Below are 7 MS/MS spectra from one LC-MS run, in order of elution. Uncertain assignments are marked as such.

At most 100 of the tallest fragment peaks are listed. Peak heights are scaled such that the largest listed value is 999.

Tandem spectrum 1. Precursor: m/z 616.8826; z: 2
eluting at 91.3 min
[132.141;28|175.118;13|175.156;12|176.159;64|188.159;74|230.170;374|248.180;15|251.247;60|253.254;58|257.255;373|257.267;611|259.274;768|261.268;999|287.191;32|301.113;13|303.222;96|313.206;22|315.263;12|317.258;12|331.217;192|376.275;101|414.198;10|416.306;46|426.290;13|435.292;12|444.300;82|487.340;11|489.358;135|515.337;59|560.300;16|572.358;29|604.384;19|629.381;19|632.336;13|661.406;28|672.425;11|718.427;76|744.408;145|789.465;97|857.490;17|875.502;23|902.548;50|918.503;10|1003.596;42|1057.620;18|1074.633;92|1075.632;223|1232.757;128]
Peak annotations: [(230.170, "cleaved tag"), (376.275, "y1+"), (489.358, "y2+"), (604.384, "y3+"), (629.381, "b4+"), (744.408, "b5+"), (857.490, "b6+"), (875.502, "y6+"), (1232.757, "prec+")]
Assignment: K[TMT6plex]AAEDLK[TMT6plex]
Confidence: 0.45
Not ruled out: [TMT6plex]-KAAEDLK[TMT6plex] (confidence 0.10); [TMT6plex]-TINGELK[TMT6plex] (confidence 0.05)

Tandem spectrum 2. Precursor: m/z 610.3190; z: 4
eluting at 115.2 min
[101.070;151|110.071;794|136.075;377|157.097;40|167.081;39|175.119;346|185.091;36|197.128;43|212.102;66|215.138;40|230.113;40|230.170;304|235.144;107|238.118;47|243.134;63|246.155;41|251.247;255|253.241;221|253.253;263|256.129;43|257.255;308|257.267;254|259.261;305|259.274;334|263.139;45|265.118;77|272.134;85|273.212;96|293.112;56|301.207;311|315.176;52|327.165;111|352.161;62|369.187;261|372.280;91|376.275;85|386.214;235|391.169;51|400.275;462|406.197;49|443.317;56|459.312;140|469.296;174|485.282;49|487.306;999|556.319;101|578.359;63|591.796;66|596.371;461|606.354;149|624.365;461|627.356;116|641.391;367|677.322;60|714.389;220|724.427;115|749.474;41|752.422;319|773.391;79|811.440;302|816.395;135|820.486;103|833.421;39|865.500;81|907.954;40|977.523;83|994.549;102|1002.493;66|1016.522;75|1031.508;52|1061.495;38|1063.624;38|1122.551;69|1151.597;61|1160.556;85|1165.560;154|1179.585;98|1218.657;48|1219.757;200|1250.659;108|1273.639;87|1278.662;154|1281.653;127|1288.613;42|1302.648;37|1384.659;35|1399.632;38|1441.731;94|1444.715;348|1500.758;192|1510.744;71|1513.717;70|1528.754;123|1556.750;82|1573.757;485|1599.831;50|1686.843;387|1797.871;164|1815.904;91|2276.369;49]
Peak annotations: [(101.070, "imm Q"), (110.071, "imm H"), (136.075, "imm Y"), (157.097, "internal PS-CO"), (167.081, "internal PS-H2O"), (175.119, "y1+"), (185.091, "internal PS"), (197.128, "internal VP"), (212.102, "internal PN"), (230.113, "internal SAA"), (230.170, "cleaved tag"), (235.144, "internal YV-CO"), (238.118, "internal PSA-H2O"), (256.129, "internal PSA"), (263.139, "internal YV"), (265.118, "internal LE[Cation:Na]"), (272.134, "y2-NH3+"), (273.212, "a1+"), (301.207, "b1+"), (327.165, "internal PSAA"), (369.187, "y3-NH3+"), (372.280, "a2+"), (386.214, "y3+"), (400.275, "b2+"), (459.312, "a3+"), (469.296, "b3-H2O+"), (485.282, "y4+"), (487.306, "b3+"), (556.319, "y5+"), (596.371, "a4+"), (606.354, "b4-H2O+"), (624.365, "b4+"), (627.356, "y6+"), (714.389, "y7+"), (724.427, "a5+"), (752.422, "b5+"), (811.440, "y8+"), (865.500, "b6+"), (907.954, "y16++"), (1016.522, "b7+"), (1151.597, "a8+"), (1179.585, "b8+"), (1250.659, "a9+"), (1278.662, "b9+"), (1441.731, "b10+"), (1500.758, "a11+"), (1510.744, "b11-H2O+"), (1528.754, "b11+"), (1573.757, "y14+"), (1686.843, "y15+"), (1797.871, "y16-NH3+")]
Assignment: [TMT6plex]-AVSHQLEYVYSVPSAAVPNR + a sodium ion in place of a proton (+21.982 Da) (site open)
Confidence: 0.90

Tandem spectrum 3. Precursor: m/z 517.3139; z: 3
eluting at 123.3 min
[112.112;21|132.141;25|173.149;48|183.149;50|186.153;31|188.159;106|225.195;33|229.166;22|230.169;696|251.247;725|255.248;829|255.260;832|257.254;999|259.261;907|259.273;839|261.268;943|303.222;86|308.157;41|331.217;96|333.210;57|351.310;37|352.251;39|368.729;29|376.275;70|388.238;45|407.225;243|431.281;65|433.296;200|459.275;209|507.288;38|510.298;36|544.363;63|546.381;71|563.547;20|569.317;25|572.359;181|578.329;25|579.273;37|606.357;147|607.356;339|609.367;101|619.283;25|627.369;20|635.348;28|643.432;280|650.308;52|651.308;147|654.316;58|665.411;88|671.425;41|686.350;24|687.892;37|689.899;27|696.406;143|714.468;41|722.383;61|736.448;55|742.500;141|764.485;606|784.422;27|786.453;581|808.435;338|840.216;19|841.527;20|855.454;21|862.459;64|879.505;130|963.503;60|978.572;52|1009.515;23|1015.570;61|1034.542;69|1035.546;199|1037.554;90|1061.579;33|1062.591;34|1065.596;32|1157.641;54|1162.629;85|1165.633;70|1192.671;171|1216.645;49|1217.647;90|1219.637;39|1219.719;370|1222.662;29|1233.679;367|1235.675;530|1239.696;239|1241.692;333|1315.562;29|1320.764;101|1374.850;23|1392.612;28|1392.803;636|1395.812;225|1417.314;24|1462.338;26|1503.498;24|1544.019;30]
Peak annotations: [(230.169, "cleaved tag"), (303.222, "a1+"), (331.217, "b1+"), (376.275, "y1+"), (388.238, "b2+"), (431.281, "a3+"), (433.296, "y2+"), (459.275, "b3+"), (544.363, "a4+"), (546.381, "y3+"), (572.359, "b4+"), (643.432, "y4+"), (671.425, "b5+"), (742.500, "y5+"), (808.435, "b6+"), (879.505, "y6+"), (978.572, "y7+"), (1219.719, "y10+")]
Assignment: [TMT6plex]-TGAIVDVPIGK[TMT6plex] with a sodium ion in place of a proton (+21.982 Da); the site is not settled
Confidence: 0.40

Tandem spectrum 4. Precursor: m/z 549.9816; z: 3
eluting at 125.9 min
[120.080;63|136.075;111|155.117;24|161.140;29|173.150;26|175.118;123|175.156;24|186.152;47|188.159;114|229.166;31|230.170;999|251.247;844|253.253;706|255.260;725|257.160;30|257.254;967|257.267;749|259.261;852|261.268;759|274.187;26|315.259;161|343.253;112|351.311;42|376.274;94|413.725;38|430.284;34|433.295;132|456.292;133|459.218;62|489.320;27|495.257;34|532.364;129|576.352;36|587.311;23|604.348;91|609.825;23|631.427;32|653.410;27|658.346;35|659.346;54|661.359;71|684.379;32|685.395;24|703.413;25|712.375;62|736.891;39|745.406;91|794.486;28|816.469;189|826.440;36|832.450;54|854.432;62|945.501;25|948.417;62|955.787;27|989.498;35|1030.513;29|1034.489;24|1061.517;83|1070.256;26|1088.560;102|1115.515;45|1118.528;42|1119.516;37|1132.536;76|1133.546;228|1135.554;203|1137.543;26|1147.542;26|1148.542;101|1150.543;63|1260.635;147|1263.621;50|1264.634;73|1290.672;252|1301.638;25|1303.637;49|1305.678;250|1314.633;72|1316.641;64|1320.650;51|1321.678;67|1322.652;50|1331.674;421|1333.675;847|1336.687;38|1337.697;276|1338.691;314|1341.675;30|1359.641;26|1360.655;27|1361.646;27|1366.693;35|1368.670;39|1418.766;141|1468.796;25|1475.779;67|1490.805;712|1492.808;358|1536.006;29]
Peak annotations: [(136.075, "imm Y"), (230.170, "cleaved tag"), (315.259, "a1+"), (343.253, "b1+"), (376.274, "y1+"), (430.284, "b2+"), (433.295, "y2+"), (489.320, "a3+"), (532.364, "y3+"), (576.352, "a4+"), (604.348, "b4+"), (609.825, "y9++"), (631.427, "y4+"), (685.395, "b5-H2O+"), (703.413, "b5+"), (794.486, "y5+"), (826.440, "a6+"), (854.432, "b6+"), (1305.678, "y10+")]
Assignment: [TMT6plex]-LSSSVEYVVGK[TMT6plex] and a sodium ion in place of a proton (+21.982 Da), position not fixed by the fragments
Confidence: 0.40

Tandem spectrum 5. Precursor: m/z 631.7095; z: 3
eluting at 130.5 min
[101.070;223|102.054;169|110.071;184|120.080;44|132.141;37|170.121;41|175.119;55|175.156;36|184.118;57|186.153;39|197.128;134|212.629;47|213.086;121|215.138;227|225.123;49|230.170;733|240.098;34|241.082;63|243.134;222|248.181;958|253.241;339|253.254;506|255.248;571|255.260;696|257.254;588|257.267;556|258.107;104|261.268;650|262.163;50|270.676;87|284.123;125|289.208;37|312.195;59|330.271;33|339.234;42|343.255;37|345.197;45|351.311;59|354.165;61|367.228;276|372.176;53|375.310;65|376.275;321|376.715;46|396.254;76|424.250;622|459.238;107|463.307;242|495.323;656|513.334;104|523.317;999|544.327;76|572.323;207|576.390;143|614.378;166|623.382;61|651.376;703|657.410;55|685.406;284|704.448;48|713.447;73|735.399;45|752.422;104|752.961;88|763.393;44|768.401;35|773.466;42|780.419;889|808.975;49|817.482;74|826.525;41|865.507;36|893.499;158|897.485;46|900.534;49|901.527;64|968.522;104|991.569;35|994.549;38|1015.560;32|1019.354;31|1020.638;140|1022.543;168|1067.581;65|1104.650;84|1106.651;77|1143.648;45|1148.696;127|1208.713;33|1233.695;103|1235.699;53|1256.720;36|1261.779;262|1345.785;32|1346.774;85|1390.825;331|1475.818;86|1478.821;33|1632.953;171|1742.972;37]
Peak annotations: [(110.071, "imm H"), (230.170, "cleaved tag"), (345.197, "b1+"), (376.275, "y1+"), (459.238, "b2+"), (463.307, "y6++"), (495.323, "y2-H2O+"), (513.334, "y2+"), (544.327, "a3+"), (572.323, "b3+"), (614.378, "y3+"), (657.410, "a4+"), (685.406, "b4+"), (713.447, "y4+"), (826.525, "y5+"), (897.485, "b6+"), (968.522, "b7+"), (1067.581, "b8+"), (1208.713, "y9+")]
Assignment: [TMT6plex]-N[Deamidated]NIIPDAVLVTHK[TMT6plex]
Confidence: 0.85
Molecular formula: C80[13C]8H147N19[15N]2O24

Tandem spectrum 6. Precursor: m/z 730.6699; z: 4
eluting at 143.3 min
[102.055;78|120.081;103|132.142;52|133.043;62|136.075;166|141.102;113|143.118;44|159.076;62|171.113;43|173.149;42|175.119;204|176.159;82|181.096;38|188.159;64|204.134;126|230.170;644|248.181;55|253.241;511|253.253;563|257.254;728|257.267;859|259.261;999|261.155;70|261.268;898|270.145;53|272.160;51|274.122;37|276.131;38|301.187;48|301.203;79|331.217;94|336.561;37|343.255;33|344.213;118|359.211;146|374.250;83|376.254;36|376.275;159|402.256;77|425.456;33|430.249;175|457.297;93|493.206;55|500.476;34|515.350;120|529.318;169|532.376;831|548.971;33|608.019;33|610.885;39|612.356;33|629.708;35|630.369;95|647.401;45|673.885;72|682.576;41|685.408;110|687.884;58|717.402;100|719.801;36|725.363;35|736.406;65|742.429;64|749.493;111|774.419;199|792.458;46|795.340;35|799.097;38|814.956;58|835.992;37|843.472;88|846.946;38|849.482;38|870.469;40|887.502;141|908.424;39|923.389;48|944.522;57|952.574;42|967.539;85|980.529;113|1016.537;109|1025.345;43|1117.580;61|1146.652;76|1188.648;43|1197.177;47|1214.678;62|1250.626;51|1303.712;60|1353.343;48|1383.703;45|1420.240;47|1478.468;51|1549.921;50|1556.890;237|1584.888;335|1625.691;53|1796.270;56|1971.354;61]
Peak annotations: [(102.055, "imm E"), (175.119, "y1+"), (230.170, "cleaved tag"), (272.160, "internal AVT"), (331.217, "a1+"), (359.211, "b1+"), (402.256, "a2+"), (430.249, "b2+"), (515.350, "y2-NH3+"), (529.318, "b3+"), (532.376, "y2+"), (612.356, "b4-H2O+"), (630.369, "b4+"), (647.401, "y3+"), (717.402, "b5+"), (774.419, "b6+"), (887.502, "b7+"), (952.574, "y13++"), (980.529, "b15++"), (1016.537, "b8+"), (1117.580, "b9+"), (1146.652, "y8+")]
Assignment: [TMT6plex]-EAVTSGLETGK[TMT6plex]EIGELLSN[Deamidated]K[TMT6plex]R
Confidence: 0.99
Molecular formula: C118[13C]12H222N29[15N]3O42

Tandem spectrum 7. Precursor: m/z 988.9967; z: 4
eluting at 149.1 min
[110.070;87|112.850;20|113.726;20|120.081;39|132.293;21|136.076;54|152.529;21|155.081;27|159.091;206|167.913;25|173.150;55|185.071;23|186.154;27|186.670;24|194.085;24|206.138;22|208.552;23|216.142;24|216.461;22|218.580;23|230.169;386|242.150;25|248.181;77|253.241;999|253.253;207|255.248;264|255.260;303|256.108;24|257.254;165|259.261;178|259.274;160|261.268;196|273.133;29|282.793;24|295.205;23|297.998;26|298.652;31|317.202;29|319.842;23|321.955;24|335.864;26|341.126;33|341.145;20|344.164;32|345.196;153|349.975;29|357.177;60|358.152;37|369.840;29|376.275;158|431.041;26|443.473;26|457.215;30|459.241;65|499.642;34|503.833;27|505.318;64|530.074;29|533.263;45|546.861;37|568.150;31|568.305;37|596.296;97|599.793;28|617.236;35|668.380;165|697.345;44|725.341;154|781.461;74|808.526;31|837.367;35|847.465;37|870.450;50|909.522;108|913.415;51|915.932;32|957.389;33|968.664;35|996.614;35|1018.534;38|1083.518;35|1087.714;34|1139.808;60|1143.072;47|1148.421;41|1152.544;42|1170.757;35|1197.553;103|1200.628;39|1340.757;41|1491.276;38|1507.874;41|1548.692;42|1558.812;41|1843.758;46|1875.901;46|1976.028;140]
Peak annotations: [(110.070, "imm H"), (136.076, "imm Y"), (159.091, "imm W"), (230.169, "cleaved tag"), (298.652, "b4++"), (317.202, "a1+"), (341.145, "internal PEN"), (345.196, "b1+"), (358.152, "internal GNW"), (376.275, "y1+"), (457.215, "b7++"), (459.241, "b3+"), (505.318, "y2+"), (533.263, "b9-H2O++"), (568.305, "a4+"), (596.296, "b4+"), (668.380, "y3+"), (697.345, "a5+"), (725.341, "b5+"), (781.461, "y4+"), (909.522, "y5+"), (913.415, "b7+"), (1083.518, "b9+"), (1197.553, "b10+")]
Assignment: [TMT6plex]-N[Deamidated]GGHETSLGNWGNWAGPENDK[TMT6plex]YSIQLYEK[TMT6plex]
Confidence: 0.90
Molecular formula: C168[13C]12H265N42[15N]3O55

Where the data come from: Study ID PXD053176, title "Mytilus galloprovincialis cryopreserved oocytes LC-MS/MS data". Species of origin: Mytilus galloprovincialis. Conditions of this sample: material: oocytes; multiplexed conditions: seawater control, DMSO 1.5 M, ethylene glycol 1.5 M, each cryoprotectant with flash freezing or monitored slow freezing; fraction: 5. Cleaved with trypsin. Instrument = LTQ Orbitrap Elite.